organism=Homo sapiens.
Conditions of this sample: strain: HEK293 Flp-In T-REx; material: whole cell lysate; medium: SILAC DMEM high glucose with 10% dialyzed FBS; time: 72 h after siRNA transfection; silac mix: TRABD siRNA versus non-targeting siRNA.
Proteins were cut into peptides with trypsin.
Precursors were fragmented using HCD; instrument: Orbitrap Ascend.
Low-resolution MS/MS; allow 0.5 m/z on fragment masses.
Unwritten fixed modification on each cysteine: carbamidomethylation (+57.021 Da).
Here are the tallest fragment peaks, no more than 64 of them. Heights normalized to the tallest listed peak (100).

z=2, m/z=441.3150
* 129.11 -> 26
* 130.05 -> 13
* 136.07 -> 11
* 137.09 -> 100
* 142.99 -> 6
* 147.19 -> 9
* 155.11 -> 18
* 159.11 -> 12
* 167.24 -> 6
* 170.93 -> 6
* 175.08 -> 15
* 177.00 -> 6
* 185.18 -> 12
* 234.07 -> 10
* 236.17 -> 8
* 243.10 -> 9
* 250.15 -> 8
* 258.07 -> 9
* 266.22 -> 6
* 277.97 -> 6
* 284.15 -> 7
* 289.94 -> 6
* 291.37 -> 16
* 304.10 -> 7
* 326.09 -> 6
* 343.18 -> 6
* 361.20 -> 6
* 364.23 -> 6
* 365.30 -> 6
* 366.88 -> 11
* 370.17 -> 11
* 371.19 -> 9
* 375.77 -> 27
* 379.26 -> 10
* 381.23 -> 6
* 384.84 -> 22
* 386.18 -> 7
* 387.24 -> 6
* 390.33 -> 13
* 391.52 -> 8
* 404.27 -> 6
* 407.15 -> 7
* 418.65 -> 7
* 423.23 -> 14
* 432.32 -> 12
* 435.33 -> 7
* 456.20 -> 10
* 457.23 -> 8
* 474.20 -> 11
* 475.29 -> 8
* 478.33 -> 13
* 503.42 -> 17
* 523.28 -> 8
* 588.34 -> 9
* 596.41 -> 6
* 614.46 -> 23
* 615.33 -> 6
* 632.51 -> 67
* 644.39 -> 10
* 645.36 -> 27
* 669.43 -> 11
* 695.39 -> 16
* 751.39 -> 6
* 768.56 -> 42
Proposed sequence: IK(+8)EVLK(+8)K(+8)
Probability: 0.25
Not ruled out: K(+8)IEVLK(+8)K(+8) (0.25); K(+8)LEVLK(+8)K(+8) (0.25)
Observed mass: 880.615 Da
Fragment assignments (best match):
* 129.11 -> 26 ?
* 130.05 -> 13 ?
* 136.07 -> 11 ?
* 137.09 -> 100 y1-H2O
* 142.99 -> 6 ?
* 147.19 -> 9 ?
* 155.11 -> 18 y1
* 159.11 -> 12 ?
* 167.24 -> 6 ?
* 170.93 -> 6 ?
* 175.08 -> 15 ?
* 177.00 -> 6 ?
* 185.18 -> 12 ?
* 234.07 -> 10 ?
* 236.17 -> 8 ?
* 243.10 -> 9 ?
* 250.15 -> 8 b2
* 258.07 -> 9 ?
* 266.22 -> 6 ?
* 277.97 -> 6 ?
* 284.15 -> 7 ?
* 289.94 -> 6 ?
* 291.37 -> 16 y2
* 304.10 -> 7 ?
* 326.09 -> 6 ?
* 343.18 -> 6 ?
* 361.20 -> 6 b3-H2O
* 364.23 -> 6 ?
* 365.30 -> 6 ?
* 366.88 -> 11 ?
* 370.17 -> 11 ?
* 371.19 -> 9 ?
* 375.77 -> 27 ?
* 379.26 -> 10 b3
* 381.23 -> 6 ?
* 384.84 -> 22 y6++
* 386.18 -> 7 ?
* 387.24 -> 6 ?
* 390.33 -> 13 ?
* 391.52 -> 8 ?
* 404.27 -> 6 y3
* 407.15 -> 7 ?
* 418.65 -> 7 ?
* 423.23 -> 14 ?
* 432.32 -> 12 p-H2O++
* 435.33 -> 7 ?
* 456.20 -> 10 ?
* 457.23 -> 8 ?
* 474.20 -> 11 ?
* 475.29 -> 8 ?
* 478.33 -> 13 b4
* 503.42 -> 17 y4
* 523.28 -> 8 ?
* 588.34 -> 9 ?
* 596.41 -> 6 ?
* 614.46 -> 23 y5-H2O
* 615.33 -> 6 ?
* 632.51 -> 67 y5
* 644.39 -> 10 ?
* 645.36 -> 27 ?
* 669.43 -> 11 ?
* 695.39 -> 16 ?
* 751.39 -> 6 ?
* 768.56 -> 42 y6